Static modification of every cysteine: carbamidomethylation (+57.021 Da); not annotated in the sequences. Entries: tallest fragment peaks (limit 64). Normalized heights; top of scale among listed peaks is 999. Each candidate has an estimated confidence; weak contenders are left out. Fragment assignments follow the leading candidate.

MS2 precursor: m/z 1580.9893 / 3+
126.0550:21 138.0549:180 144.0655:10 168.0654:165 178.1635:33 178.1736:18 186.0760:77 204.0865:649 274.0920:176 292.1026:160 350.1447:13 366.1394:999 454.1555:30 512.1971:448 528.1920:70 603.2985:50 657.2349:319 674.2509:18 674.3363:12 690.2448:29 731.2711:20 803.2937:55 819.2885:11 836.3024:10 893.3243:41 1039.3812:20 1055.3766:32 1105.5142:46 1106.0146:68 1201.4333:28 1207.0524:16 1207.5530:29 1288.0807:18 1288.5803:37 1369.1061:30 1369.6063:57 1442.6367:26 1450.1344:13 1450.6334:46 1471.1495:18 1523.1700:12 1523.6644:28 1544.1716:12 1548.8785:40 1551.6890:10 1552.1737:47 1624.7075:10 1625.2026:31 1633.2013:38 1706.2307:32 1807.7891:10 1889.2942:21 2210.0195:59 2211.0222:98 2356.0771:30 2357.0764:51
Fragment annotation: none
ID: not identified
Neutral mass: 4739.946 Da

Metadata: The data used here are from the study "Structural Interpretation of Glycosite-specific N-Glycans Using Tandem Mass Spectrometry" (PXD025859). Recorded for this sample: organism: Mus musculus; material: brain; treatment: untreated; extract: C18 desalting, MAX then HILIC glycopeptide enrichment. Digestion protease: trypsin. Instrument used: Orbitrap Fusion Lumos. Fragmentation used: HCD.